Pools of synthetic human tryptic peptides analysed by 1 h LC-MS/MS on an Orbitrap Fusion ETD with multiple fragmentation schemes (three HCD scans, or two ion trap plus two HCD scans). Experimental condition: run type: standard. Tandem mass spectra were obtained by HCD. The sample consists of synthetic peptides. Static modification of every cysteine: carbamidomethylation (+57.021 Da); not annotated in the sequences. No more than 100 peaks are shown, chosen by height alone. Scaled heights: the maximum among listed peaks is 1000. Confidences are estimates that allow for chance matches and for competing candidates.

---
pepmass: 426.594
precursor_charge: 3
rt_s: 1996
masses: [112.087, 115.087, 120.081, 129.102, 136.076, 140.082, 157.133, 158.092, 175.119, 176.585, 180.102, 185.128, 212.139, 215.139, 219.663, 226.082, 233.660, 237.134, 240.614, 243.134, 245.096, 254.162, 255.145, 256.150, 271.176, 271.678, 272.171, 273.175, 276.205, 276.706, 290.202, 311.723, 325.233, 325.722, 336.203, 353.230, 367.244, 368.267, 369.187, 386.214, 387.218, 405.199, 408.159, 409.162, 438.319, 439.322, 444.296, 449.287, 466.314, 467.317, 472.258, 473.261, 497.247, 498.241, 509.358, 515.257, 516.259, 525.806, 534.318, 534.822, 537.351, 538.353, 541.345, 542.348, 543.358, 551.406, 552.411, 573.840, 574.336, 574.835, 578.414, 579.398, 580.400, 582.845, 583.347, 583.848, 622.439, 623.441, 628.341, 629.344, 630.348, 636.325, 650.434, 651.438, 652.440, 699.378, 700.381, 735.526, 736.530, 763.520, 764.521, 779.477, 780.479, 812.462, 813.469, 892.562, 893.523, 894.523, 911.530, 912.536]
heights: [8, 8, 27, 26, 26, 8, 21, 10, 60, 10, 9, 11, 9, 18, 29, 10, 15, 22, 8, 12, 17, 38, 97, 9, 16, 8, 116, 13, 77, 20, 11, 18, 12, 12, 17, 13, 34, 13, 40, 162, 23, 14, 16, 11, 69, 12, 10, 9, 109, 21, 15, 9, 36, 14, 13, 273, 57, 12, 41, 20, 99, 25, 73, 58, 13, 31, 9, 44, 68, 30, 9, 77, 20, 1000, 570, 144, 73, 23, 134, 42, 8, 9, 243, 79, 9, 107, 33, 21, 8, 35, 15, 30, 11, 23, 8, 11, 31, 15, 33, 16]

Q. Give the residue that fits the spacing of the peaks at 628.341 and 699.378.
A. A gap of 71.037 fits alanine (A), residue mass 71.037.

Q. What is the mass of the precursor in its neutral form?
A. With 1.00728 as the proton mass, (m/z − 1.00728) × 3 = 1276.760 Da.

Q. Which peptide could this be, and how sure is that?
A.
* IPRVIALENPR [almost certain, 99%]

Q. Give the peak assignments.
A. 112.087 [Imm-R-NH3], 157.133 [IA-CO internal], 158.092 [y1-NH3], 175.119 [y1], 185.128 [IA internal], 215.139 [LE-CO internal], 233.660 [b4++], 243.134 [LE internal], 254.162 [y2-H2O], 255.145 [y2-NH3], 256.150 [y2-NH3 isotope], 272.171 [y2], 273.175 [y2 isotope], 290.202 [b5++], 325.722 [b6++], 353.230 [PRV internal], 367.244 [b3], 369.187 [y3-NH3], 386.214 [y3], 387.218 [y3 isotope], 438.319 [a4], 439.322 [a4 isotope], 449.287 [b4-NH3], 466.314 [b4], 467.317 [b4 isotope], 497.247 [y4-H2O], 515.257 [y4], 516.259 [y4 isotope], 525.806 [y9-NH3++], 534.318 [y9++], 534.822 [y9++ isotope], 537.351 [PRVIA internal], 538.353 [PRVIA internal isotope], 551.406 [a5], 552.411 [a5 isotope], 573.840 [y10-H2O++], 574.336 [y10-NH3++], 574.835 [y10-NH3++ isotope], 579.398 [b5], 580.400 [b5 isotope], 582.845 [y10++], 583.347 [y10++ isotope], 583.848 [y10++ 2nd isotope], 622.439 [a6], 623.441 [a6 isotope], 628.341 [y5], 629.344 [y5 isotope], 630.348 [y5 2nd isotope], 650.434 [b6], 651.438 [b6 isotope], 652.440 [b6 2nd isotope], 699.378 [y6], 700.381 [y6 isotope], 735.526 [a7], 736.530 [a7 isotope], 763.520 [b7], 764.521 [b7 isotope], 812.462 [y7], 813.469 [y7 isotope], 892.562 [b8], 893.523 [y8-H2O], 894.523 [y8-H2O isotope], 911.530 [y8], 912.536 [y8 isotope]

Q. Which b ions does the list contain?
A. b3, b4, b5, b6, b7 and b8.

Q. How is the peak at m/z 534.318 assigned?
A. At m/z 534.318: y9++, corresponding to the last 9 residues (RVIALENPR), charge 2+.